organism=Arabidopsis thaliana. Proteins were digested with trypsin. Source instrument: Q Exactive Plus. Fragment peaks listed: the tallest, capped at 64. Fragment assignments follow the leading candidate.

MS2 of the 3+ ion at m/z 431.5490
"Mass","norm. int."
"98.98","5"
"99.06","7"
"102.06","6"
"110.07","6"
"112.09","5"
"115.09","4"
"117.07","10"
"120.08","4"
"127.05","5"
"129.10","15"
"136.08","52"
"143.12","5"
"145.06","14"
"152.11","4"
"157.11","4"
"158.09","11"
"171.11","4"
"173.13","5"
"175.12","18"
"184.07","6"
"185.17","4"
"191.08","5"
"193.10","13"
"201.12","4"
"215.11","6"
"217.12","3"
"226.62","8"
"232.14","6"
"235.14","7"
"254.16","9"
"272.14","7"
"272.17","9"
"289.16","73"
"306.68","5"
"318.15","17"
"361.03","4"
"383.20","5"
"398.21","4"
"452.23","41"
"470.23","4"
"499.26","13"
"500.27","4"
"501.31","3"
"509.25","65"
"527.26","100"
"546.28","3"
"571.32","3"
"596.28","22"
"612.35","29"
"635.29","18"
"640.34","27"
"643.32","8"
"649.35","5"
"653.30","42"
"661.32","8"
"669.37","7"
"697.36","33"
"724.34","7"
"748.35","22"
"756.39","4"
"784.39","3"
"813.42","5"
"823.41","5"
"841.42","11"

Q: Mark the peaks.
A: {"imm(E)": 102.06, "imm(R-NH3)": 112.09, "int(SG-CO)": 117.07, "int(SG-H2O)": 127.05, "imm(Y)": 136.08, "int(GL-CO)": 143.12, "int(SG)": 145.06, "y1-H2O": 157.11, "y1-NH3": 158.09, "int(GL)": 171.11, "y1": 175.12, "y2-NH3": 215.11, "y4^2+": 226.62, "y2": 232.14, "b2": 254.16, "y3-NH3": 272.14, "y3": 289.16, "y7-H2O^2+": 318.15, "b3": 383.20, "y4": 452.23, "b4": 470.23, "a5": 499.26, "y5": 509.25, "b5": 527.26, "y6": 596.28, "a6": 612.35, "y7-H2O": 635.29, "b6": 640.34, "y7": 653.30, "a7": 669.37, "b7": 697.36, "b8": 784.39, "a9": 813.42, "y9": 823.41, "b9": 841.42}

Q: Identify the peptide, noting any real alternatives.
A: RPESGLGSGYGGR (prob. 0.99)

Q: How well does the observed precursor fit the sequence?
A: Since the calculated m/z is 431.5496, the error works out to -1.3 ppm.